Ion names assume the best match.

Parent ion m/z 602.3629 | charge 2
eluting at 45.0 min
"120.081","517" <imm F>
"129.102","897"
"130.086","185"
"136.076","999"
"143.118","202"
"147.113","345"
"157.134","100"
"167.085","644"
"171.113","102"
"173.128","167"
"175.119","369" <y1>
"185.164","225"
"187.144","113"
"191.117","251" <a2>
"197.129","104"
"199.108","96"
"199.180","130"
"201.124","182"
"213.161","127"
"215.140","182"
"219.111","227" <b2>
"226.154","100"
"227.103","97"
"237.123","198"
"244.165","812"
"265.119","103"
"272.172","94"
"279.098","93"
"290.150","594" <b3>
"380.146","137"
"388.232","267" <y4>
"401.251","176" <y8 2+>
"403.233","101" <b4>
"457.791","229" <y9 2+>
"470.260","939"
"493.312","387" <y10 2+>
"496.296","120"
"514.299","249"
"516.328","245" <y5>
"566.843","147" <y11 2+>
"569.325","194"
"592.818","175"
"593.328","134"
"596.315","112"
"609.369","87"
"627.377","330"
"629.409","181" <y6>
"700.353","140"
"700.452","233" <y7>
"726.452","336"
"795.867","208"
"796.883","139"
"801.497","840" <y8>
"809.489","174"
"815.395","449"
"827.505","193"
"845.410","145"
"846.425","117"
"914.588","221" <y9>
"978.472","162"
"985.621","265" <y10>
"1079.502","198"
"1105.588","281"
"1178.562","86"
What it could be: {"AFAITAIKGVGR": "secure, 99%"}
Chemical formula: C55H94N16O14; Mass error: -1.9 ppm; Share of listed intensity explained: 32%; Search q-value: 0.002; Protein: Small ribosomal subunit protein uS13 (RPS18, P62269); Location: 27-38; Taxon: Homo sapiens; Termini: one end was not made by the enzyme; Stretches of unproven order: G9-G11

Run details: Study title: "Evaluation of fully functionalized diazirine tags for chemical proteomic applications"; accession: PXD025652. The sample comes from Homo sapiens. Proteins were cut into peptides with trypsin. The spectra come from Orbitrap Fusion Lumos, and fragmentation was by HCD.